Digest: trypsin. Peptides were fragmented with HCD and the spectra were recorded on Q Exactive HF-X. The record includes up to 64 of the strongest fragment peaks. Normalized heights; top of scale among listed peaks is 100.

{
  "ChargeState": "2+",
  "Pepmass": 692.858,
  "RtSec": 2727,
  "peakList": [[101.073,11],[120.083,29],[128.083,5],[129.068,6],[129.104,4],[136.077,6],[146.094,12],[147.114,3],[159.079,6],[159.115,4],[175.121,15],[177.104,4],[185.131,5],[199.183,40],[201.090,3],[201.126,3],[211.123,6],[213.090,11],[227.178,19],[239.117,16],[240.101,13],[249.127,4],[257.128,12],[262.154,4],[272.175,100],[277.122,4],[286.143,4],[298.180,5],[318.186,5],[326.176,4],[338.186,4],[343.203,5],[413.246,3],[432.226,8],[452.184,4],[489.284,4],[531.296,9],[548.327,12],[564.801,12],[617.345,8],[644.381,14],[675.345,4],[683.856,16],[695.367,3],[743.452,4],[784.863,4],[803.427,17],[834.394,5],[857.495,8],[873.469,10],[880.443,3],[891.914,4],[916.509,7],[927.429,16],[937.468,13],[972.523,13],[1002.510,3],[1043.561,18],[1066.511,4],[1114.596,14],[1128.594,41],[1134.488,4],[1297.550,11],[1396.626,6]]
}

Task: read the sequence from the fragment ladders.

The precursor ion (m/z 692.858, charge 2+) has a neutral mass of 1383.701 Da.

Reading the y ions from the C-terminus, with water plus a proton (19.018) as the start:
y1 175.121: +156.103 = R
y2 262.154: +87.033 = S
y4 489.284: +227.130 = a gap that could be A + R, or L/I + N, or Q + V
y5 617.345: +128.061 = Q
y6 803.427: +186.082 = W
y7 916.509: +113.082 = L/I
y9 1128.594: +212.085 = a gap that could be D + P
From the last y ion to the intact peptide (MH+): 256.11 = possibly Q + Q

Partial sequence: <gap 256.11><gap 212.085>LWQ<gap 227.130>SR. Each L may be isoleucine.

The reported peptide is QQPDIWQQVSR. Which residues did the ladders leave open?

QQ weighs 256.117, for the gap of 256.11.
PD weighs 212.080, for the gap of 212.085.
QV weighs 227.127, for the gap of 227.130.
The whole peptide comes to 1383.690 Da, against 1383.701 measured.

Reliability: 99%
Explained peaks: 175.121 (y1); 262.154 (y2); 489.284 (y4); 617.345 (y5); 803.427 (y6); 916.509 (y7); 1128.594 (y9); 564.801 (y9²⁺); 257.128 (b2); 239.117 (b2-H2O); 240.101 (b2-NH3); 452.184 (b4-NH3); 101.073 (a1); 683.856 (prec-H2O²⁺); 326.176 (int PDI)
Looks chimeric with: SALAADNVLVQER [z=2] - 159.079 (b2); 343.203 (b4); 432.226 (y3); 531.296 (y4); 644.381 (y5); 743.452 (y6); 857.495 (y7); 972.523 (y8); 1043.561 (y9); 1114.596 (y10)